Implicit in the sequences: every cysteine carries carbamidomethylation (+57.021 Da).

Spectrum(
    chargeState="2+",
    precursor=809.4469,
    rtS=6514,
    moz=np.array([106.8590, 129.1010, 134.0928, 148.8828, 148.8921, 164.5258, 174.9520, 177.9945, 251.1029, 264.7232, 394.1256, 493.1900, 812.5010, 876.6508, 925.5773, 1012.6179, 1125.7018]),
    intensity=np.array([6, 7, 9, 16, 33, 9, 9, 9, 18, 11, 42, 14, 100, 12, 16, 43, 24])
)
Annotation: 812.50 is y8, 925.58 is y9, 1012.62 is y10, 1125.70 is y11, 394.13 is b3, 493.19 is b4, 251.10 is a2
Assignment: DYDVLSIPLTAAALR
Estimated confidence: highly likely
Close rivals: nothing close
Modified residues: none
Precursor error: +1.2 ppm
Explained intensity: 68%
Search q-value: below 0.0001
Protein's organism: Pisum sativum
Precursor neutral mass: 1616.879 Da
Order not fixed by the main ion series: D1-D3, P8-R15

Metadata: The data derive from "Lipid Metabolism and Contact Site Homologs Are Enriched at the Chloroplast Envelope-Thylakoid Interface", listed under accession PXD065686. This sample is of Lathyrus oleraceus origin. Recorded for this sample: material: chloroplast membrane fraction; extract: sucrose gradient membrane fraction, in-gel tryptic digest. Enzyme: trypsin. The data come from Orbitrap Eclipse.